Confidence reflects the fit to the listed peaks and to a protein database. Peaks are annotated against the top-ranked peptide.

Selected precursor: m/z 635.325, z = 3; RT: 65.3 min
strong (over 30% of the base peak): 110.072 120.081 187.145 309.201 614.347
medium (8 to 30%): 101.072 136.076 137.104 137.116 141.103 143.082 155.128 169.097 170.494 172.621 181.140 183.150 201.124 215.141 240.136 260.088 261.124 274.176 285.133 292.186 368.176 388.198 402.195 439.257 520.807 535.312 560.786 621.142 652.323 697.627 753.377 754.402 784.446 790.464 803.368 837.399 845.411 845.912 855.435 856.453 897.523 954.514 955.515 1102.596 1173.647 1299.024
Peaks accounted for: 155.128 -> y1 | 292.186 -> y2 | 439.257 -> y3 | 754.402 -> y6 | 855.435 -> y7 | 954.514 -> y8 | 845.411 -> y14++ | 215.141 -> b2 | 803.368 -> b7 | 402.195 -> b7++ | 137.116 -> y1-H2O | 274.176 -> y2-H2O | 187.145 -> a2 | 201.124 -> int VT | 285.133 -> int HF | 110.072 -> immonium H | 120.081 -> immonium F | 845.912 -> y14++ iso1 | 955.515 -> y8 iso1
Possible peptides:
  TLNAHEHFVTSLDFHK(+8.01): 99%
PTMs: a heavy SILAC label on K16; Molecular formula: C80[13C]6H126N22[15N]2O25; Matched intensity: 51%; Bonds covered: 8 of 15; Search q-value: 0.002; Source protein: Platelet-activating factor acetylhydrolase IB subunit beta (PAFAH1B1, P43034); Position in protein: 375-390; Protein's organism: Homo sapiens; Measured neutral mass: 1902.953 Da

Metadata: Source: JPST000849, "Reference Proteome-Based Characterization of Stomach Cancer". Sample from Homo sapiens. Sample conditions: strain: SNU-1; material: cells; health: stomach cancer; fraction: fraction 7. Protease: trypsin. Precursors were fragmented using HCD; instrument: Q Exactive.